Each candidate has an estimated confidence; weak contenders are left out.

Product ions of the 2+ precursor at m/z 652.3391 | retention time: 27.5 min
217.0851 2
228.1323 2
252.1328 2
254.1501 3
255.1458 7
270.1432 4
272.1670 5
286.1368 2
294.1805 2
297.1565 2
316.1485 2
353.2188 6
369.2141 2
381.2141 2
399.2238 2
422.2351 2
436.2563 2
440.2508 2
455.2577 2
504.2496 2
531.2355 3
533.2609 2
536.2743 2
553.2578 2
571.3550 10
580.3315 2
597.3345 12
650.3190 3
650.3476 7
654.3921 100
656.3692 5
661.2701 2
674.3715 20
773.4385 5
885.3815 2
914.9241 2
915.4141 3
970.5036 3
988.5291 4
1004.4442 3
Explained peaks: 674.37 [y6] | 773.44 [y7 +V] | 988.53 [y9 +NT] | 217.09 [b2 +TD] | 316.15 [b3 +V] | 531.24 [b5 +NT] | 656.37 [y6-H2O] | 970.50 [y9-H2O]
Putative IDs:
1) TDVNTVPSTIEK	likely, 75%
2) something unlisted	unlikely, 25%
Precursor neutral mass: 1302.664 Da

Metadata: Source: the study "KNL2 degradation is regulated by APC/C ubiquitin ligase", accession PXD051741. The material is from Arabidopsis thaliana. Experimental condition: extract: IgG bead affinity purification, in-gel tryptic digest. Proteolysis: trypsin. Instrument for these spectra: maXis.